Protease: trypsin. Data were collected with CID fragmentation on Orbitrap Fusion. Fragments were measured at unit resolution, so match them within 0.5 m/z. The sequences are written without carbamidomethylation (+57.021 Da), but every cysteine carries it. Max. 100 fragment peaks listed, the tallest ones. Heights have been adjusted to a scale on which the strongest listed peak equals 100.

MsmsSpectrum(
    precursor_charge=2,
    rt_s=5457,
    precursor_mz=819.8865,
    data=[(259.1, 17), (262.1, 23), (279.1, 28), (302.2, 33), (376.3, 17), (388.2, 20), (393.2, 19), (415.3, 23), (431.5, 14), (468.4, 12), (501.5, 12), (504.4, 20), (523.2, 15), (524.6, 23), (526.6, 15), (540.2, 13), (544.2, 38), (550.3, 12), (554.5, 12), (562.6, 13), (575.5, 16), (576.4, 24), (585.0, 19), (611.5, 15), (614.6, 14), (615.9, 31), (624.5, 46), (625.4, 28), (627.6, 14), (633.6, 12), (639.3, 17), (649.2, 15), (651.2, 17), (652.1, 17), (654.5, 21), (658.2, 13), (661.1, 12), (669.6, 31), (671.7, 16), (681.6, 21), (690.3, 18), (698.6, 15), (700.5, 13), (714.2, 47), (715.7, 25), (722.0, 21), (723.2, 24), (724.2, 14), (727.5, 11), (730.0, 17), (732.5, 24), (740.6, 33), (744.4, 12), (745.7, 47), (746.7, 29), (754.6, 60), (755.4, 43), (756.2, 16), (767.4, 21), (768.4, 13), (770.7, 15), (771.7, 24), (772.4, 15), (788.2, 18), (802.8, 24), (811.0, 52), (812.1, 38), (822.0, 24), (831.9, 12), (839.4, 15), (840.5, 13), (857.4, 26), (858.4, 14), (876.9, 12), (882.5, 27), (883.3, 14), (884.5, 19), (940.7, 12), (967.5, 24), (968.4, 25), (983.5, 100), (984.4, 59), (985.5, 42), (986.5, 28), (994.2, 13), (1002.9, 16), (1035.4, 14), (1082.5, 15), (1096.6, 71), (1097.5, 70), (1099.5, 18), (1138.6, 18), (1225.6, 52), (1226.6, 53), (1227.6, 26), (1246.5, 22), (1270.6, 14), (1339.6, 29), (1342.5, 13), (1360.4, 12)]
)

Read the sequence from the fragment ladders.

The precursor sits at m/z 819.8865 with charge 2+, so the neutral mass is 1637.758 Da.

y fragments, read from the C-terminus, starting with one water and one proton (19.018):
y2 279.1: +260.1 = a gap that could be E + M, or F + L/I, or L/I + M(+15.99), or P + Y
y3 393.2: +114.1 = N
y4 540.2: +147.0 = tentatively F, or M(+15.99)
y5 654.5: +114.3 = N
y? 1138.6: +484.1 = a gap, left open
MH+ - last y ion: 500.2 = a gap, left open

The b series is read from the N-terminus and starts from a proton (1.007):
b2 259.1: +258.1 = tentatively E + E
b3 388.2: +129.1 = E
b? 744.4: +356.2 = a gap, left open
b? 857.4: +113.0 = L/I
b? 1099.5: +242.1 = a gap that could be E + L/I, or K/Q + N
b? 1246.5: +147.0 = tentatively F, or M(+15.99)
b? 1360.4: +113.9 = N
From the last b ion up to MH+ less water: 260.4 = a gap that could be E + M, or F + L/I, or L/I + M(+15.99), or P + Y

Across the two ladders, b 388.2 to the complement of y 1138.6: 113.0 = L/I
Across the two ladders, b 744.4 to the complement of y 1138.6: 243.2 = a gap that could be D + K/Q, or E + N, or G + W, or R + S
Across the two ladders, b 857.4 to the complement of y 654.5: 127.9 = K/Q

Reading, N- to C-terminus: [258.1]EL[243.2]L(K/Q)N[147.0]N[260.1] (unresolved stretches are given as masses). Leu and Ile weigh the same, so both are written L.

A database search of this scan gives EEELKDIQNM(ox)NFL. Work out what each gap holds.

The gap of 258.1 is EE, calculated 258.085.
The gap of 243.2 is KD, calculated 243.122.
The gap of 147.0 is M(ox), calculated 147.035.
The gap of 260.1 is FL, calculated 260.152.
Peptide mass: 1637.761 Da (calculated).

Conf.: 0.99
Interpreted peaks:
279.1 y2
393.2 y3
540.2 y4
654.5 y5
1138.6 y9
259.1 b2
388.2 b3
744.4 b6
857.4 b7
1099.5 b9
1246.5 b10
1360.4 b11
754.6 b12++
523.2 y4-NH3
839.4 b7-H2O
967.5 b8-H2O
968.4 b8-NH3
1082.5 b9-NH3
1342.5 b11-H2O
811.0 p-H2O++
858.4 b7 13C